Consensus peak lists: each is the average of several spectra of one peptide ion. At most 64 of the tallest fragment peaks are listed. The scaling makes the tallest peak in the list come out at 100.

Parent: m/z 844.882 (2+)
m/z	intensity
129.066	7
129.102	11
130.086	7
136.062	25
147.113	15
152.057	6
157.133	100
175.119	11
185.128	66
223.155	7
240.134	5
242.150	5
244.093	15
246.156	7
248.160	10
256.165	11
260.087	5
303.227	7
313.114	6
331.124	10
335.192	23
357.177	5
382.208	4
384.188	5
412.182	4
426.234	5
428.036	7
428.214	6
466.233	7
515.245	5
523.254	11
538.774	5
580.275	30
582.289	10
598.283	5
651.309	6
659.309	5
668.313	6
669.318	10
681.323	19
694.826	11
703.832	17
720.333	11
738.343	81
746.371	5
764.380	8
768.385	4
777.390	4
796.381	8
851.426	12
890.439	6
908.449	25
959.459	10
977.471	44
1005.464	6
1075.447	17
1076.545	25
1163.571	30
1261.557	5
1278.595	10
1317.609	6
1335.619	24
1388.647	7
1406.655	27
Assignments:
- y1, 147.113
- y2, 248.160
- y3, 335.192
- y4, 466.233
- y5, 523.254
- y6, 580.275
- y7, 681.323
- y8, 738.343
- y9, 851.426
- y10, 908.449
- y11, 1075.447
- y13, 1261.557
- b2, 185.128
- b3, 256.165
- b5, 428.214
- b6, 515.245
- y1-H2O, 129.102
- y1-NH3, 130.086
- y8-H2O, 720.333
- y10-H2O, 890.439
- y11-H3PO4, 977.471
- y12-H3PO4, 1076.545
- y12-H3PO4(2+), 538.774
- y13-H3PO4, 1163.571
- y13-H3PO4(2+), 582.289
- y14-H3PO4, 1278.595
- y15-H3PO4, 1335.619
- y15-H3PO4(2+), 668.313
- y16-H3PO4, 1406.655
- y16-H3PO4(2+), 703.832
- a2, 157.133
- internal AG, 129.066
- internal IAG, 242.150
- internal AGD, 244.093
- internal GDS, 260.087
- internal AGDS, 331.124
- internal IAGD, 357.177
Rank 1: AIAGDSVS[+79.9663]GLGTGGMSTK (99%)
Share of listed intensity explained: 79%
Cleavages seen: 15 of 17
Source protein: Glutamate 5-kinase (proB, P0A7B5)
Residues: 200-217
Species: Escherichia coli
Residues whose order the peaks leave open: A1-I2, G4-D5

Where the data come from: Organism(s): Escherichia coli. Fragmentation: HCD.